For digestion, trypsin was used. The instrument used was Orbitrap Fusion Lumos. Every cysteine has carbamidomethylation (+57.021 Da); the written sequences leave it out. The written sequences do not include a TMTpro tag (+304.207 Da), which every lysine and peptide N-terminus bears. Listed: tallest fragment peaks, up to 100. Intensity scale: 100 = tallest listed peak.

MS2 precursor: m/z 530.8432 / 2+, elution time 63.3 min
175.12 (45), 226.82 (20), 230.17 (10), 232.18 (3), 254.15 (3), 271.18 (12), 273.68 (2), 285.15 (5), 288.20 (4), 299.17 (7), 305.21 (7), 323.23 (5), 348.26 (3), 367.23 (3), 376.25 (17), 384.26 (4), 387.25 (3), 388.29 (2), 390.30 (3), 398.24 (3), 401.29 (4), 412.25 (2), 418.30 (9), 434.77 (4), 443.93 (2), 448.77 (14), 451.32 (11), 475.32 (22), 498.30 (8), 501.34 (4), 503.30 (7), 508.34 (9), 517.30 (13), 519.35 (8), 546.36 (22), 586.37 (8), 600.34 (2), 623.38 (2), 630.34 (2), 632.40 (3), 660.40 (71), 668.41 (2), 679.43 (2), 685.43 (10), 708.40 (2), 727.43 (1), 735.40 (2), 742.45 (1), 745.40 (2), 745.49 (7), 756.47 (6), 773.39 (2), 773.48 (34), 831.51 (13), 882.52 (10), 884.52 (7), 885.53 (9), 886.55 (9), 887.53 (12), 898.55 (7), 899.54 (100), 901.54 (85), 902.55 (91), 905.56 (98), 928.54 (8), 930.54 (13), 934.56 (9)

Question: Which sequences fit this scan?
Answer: AVANLLR
Estimated confidence: 0.99

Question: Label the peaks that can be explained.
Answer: y1 at 175.12; y2 at 288.20; y3 at 401.29; y5 at 586.37; y6 at 685.43; b1 at 376.25; b2 at 475.32; b3 at 546.36; b4 at 660.40; b5 at 773.48; y2-17 at 271.18; y3-17 at 384.26; y4-17 at 498.30; y6-17 at 668.41; a1 at 348.26; a4 at 632.40; a5 at 745.49; int. VAN at 285.15; int. ANL at 299.17; int. VANL at 398.24; int. ANLL at 412.25; tag ion at 305.21

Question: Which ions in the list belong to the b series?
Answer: b1, b2, b3, b4 and b5.

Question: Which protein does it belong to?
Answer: Acetyl-CoA acyltransferase (Bd2070, Q6MLE2), residues 314 to 320.